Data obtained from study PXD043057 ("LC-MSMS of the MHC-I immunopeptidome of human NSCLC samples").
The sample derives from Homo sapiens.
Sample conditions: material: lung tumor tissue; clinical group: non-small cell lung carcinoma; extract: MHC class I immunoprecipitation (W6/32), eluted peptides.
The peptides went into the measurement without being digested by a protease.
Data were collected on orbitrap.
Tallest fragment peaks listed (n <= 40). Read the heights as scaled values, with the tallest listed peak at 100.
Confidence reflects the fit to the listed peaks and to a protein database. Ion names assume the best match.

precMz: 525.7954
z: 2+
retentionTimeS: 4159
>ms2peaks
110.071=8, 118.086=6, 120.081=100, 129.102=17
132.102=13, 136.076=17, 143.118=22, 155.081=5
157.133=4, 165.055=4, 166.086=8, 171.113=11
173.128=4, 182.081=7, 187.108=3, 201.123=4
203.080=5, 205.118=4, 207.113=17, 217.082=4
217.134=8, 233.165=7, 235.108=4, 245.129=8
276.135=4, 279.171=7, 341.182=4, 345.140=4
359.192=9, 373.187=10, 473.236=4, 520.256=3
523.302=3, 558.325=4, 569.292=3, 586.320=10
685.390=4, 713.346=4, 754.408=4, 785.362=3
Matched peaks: Imm-F = 120.081; y1 = 132.102; y2 = 279.171; int TDQ = 345.140; b4 = 473.236; a5 = 558.325; b5-NH3 = 569.292; b5 = 586.320; b6 = 685.390; b7-H2O = 754.408
Call: KTDQLVSFL
Certainty: very strong
Mods: none
Chemical formula: C48H79N11O15
Error: +0.5 ppm
Intensity explained: 41%
From protein: Serine/threonine-protein phosphatase 6 regulatory subunit 1 (PPP6R1, Q9UPN7)
Position in protein: 135-143
Order not shown by the fragments: K1-Q4